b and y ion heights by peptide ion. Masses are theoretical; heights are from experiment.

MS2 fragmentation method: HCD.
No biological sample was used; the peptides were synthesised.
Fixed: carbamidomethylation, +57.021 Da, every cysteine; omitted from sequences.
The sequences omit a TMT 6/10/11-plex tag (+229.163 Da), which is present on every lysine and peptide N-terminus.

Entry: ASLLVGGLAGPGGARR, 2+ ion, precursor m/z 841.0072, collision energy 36
175.119[100] y1;
614.407[47] b4;
1506.895[40] b15;
501.323[37] b3;
753.951[36] b15 2+;
301.207[32] b1;
713.476[27] b5;
388.239[26] b2;
968.538[20] y11;
827.519[18] b7;
940.603[16] b8;
1011.640[15] b9;
331.220[14] y2;
1068.661[14] b10;
911.517[12] y10;
670.374[10] y7;
1180.691[10] y13;
741.411[9] y8;
770.497[8] b6;
647.391[7] y14 2+;
1350.794[7] b14;
590.849[5] y13 2+;
402.257[4] y3

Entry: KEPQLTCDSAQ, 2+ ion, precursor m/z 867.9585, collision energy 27
794.924[100] b10 2+;
715.889[98] b8 2+;
759.405[53] b9 2+;
527.837[14] b5 2+;
658.376[14] b7 2+;
587.428[13] b1;
147.076[12] y1;
578.361[12] b6 2+;
1019.446[12] y9;
1054.666[11] b5;
681.251[7] y6;
941.582[7] b4;
1155.714[6] b6;
580.203[5] y5;
218.114[3] y2;
305.146[2] y3;
420.173[2] y4;
794.335[2] y7;
1430.771[2] b8

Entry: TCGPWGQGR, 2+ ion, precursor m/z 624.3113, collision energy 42
548.270[100] b3;
175.119[67] y1;
331.218[41] b1;
491.249[33] b2;
757.374[30] y7;
831.402[28] b5;
917.405[28] y8;
700.353[25] y6;
888.424[25] b6;
417.220[21] y4;
232.140[15] y2;
645.323[11] b4;
1016.482[11] b7;
603.300[10] y5;
360.199[8] y3

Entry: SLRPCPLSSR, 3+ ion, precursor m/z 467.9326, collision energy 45
175.119[100] y1;
559.320[98] y5;
317.202[88] b1;
816.403[74] y7;
430.286[59] b2;
349.183[39] y3;
422.239[36] b5 2+;
462.267[29] y4;
719.350[24] y6;
293.697[21] b3 2+;
262.151[10] y2;
280.164[10] y5 2+;
470.765[10] b6 2+;
342.224[9] b4 2+;
543.298[9] y9 2+;
527.307[8] b7 2+;
486.756[2] y8 2+;
570.823[2] b8 2+;
586.387[2] b3;
940.524[2] b6;
360.179[1] y6 2+

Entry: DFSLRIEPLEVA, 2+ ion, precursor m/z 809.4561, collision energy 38
715.398[100] b10 2+;
545.808[41] b7 2+;
345.197[28] b1;
1273.715[24] y11;
650.877[23] b9 2+;
594.335[19] b8 2+;
579.298[17] b3;
692.382[12] b4;
764.932[12] b11 2+;
492.266[8] b2;
1090.609[8] b7;
189.123[7] y2;
848.483[6] b5;
1429.789[6] b10;
528.303[5] y5;
1126.647[5] y10;
481.287[3] b6 2+;
926.531[3] y8;
1039.615[3] y9;
1300.746[3] b9

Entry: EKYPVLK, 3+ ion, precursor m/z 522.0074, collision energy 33
440.271[100] b3 2+;
538.331[57] b5 2+;
685.481[51] y4;
489.360[43] y2;
358.739[31] b2 2+;
376.276[24] y1;
594.873[22] b6 2+;
603.405[21] y6 2+;
488.797[13] b4 2+;
359.213[8] b1;
588.428[8] y3;
848.544[7] y5;
879.534[6] b3;
343.244[4] y4 2+;
716.471[3] b2

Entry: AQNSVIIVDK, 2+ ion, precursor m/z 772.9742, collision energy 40
376.276[100] y1;
729.409[76] b5;
301.207[65] b1;
630.341[63] b4;
842.493[62] b6;
543.309[33] b3;
955.577[33] b7;
816.539[32] y5;
590.371[30] y3;
429.266[28] b2;
491.303[26] y2;
703.455[18] y4;
1169.673[13] b9;
1054.646[7] b8

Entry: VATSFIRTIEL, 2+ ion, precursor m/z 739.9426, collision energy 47
588.355[100] b4;
329.239[95] b1;
735.424[70] b5;
400.276[50] b2;
501.323[39] b3;
848.508[16] b6;
631.377[14] y5;
132.102[11] y1;
502.808[11] b7 2+;
1150.647[9] y10;
553.332[6] b8 2+;
978.562[5] y8;
1079.609[5] y9;
744.461[4] y6;
891.530[4] y7;
674.395[3] b10 2+

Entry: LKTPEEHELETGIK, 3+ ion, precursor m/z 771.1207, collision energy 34
711.903[100] b8 2+;
647.382[60] b7 2+;
889.556[45] y6;
578.853[42] b6 2+;
768.445[38] b9 2+;
832.967[35] b10 2+;
376.276[34] y1;
776.472[29] y5;
546.381[24] y3;
1018.598[24] y7;
1156.698[21] b6;
514.331[15] b5 2+;
489.360[13] y2;
883.490[13] b11 2+;
912.001[7] b12 2+;
578.332[6] y8 2+;
700.512[6] b2;
985.054[6] y13 2+;
1155.657[6] y8;
343.254[5] b1;
1027.655[5] b5

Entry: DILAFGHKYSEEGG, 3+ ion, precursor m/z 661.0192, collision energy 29
670.908[100] b8 2+;
642.402[70] b4;
846.492[62] b6;
492.279[49] b7 2+;
571.365[32] b3;
998.499[32] y7;
458.281[25] b2;
752.440[25] b9 2+;
789.471[25] b5;
596.793[19] y9 2+;
641.241[19] y6;
345.197[17] b1;
860.477[15] b11 2+;
1192.580[9] y9;
262.103[8] y3;
705.846[8] y11 2+;
795.956[8] b10 2+;
1135.558[8] y8;
133.061[6] y2;
391.146[4] y4

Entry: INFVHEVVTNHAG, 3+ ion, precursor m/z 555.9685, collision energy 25
485.271[100] b6 2+;
420.750[84] b5 2+;
691.885[80] b10 2+;
703.434[72] b4;
534.806[59] b7 2+;
482.236[49] y9 2+;
697.363[46] y7;
604.366[41] b3;
826.405[41] y8;
584.340[33] b8 2+;
147.076[23] y2;
598.294[23] y6;
963.464[20] y9;
499.226[18] y5;
284.135[13] y3;
634.864[13] b9 2+;
457.297[11] b2;
760.415[11] b11 2+

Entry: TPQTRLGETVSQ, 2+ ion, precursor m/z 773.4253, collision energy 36
331.218[100] b1;
1215.633[88] y11;
234.108[41] y2;
700.391[32] b11 2+;
607.341[29] b9 2+;
556.817[24] b8 2+;
147.076[22] y1;
656.875[20] b10 2+;
556.329[12] b3;
657.377[11] b4;
990.521[5] y9;
608.320[4] y11 2+;
1112.626[4] b8;
1213.674[4] b9;
492.295[3] b7 2+;
813.478[3] b5;
889.474[3] y8;
1118.580[3] y10;
333.177[2] y3;
434.225[2] y4;
463.785[2] b6 2+;
1312.742[2] b10

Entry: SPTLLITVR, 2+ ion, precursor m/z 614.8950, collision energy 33
317.202[100] b1;
912.588[81] y8;
175.119[72] y1;
741.471[43] b5;
628.387[29] b4;
854.555[24] b6;
955.603[17] b7;
515.303[7] b3;
1054.671[7] b8;
274.187[5] y2;
375.235[5] y3;
488.319[5] y4;
601.403[5] y5;
456.797[3] y8 2+;
714.487[3] y6;
815.535[3] y7

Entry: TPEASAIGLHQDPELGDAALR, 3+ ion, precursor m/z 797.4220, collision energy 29
941.505[100] y9;
725.380[43] b12 2+;
1069.609[42] b9;
956.525[38] b8;
786.419[28] b6;
1056.532[28] y10;
430.277[27] y4;
1184.591[25] y11;
661.328[20] y12 2+;
667.867[19] b11 2+;
331.218[16] b1;
715.410[16] y7;
175.119[15] y1;
603.838[15] b10 2+;
899.504[14] b7;
1030.524[11] y20 2+;
1321.650[10] y12;
1491.755[7] y14;
980.994[6] b17 2+;
628.350[5] b4;
602.326[4] y6;
1206.668[4] b10;
1434.734[4] y13;
557.313[3] b3;
838.442[3] y16 2+